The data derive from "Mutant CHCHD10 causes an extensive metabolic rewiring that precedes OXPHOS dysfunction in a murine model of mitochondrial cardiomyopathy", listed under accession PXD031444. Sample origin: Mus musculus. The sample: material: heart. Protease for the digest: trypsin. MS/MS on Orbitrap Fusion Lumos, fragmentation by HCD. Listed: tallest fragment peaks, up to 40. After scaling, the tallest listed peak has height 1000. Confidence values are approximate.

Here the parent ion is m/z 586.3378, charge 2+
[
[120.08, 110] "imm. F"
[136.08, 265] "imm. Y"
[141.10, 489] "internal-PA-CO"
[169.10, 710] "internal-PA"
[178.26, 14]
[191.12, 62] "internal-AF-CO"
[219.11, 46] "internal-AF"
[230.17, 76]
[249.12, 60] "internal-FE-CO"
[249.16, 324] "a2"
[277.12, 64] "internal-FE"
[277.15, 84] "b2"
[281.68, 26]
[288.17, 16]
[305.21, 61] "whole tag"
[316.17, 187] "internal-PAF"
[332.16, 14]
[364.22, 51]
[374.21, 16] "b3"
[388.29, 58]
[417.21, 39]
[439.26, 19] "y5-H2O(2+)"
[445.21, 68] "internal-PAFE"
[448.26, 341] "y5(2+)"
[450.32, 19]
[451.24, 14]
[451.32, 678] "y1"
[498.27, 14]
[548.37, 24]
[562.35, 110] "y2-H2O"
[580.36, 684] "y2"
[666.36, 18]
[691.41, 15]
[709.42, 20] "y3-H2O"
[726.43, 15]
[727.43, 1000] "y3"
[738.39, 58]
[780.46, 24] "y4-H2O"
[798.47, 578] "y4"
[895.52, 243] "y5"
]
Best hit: YLPAFEK(tmtpro) (firm)
Elemental formula: C51[13C]7H87N9[15N]2O14 | Calculated monoisotopic mass: 1170.6610 Da | Share of listed intensity explained: 93% | Bonds covered: 5 of 6 | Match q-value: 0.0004 | Order not fixed by the main ion series: Y1-L2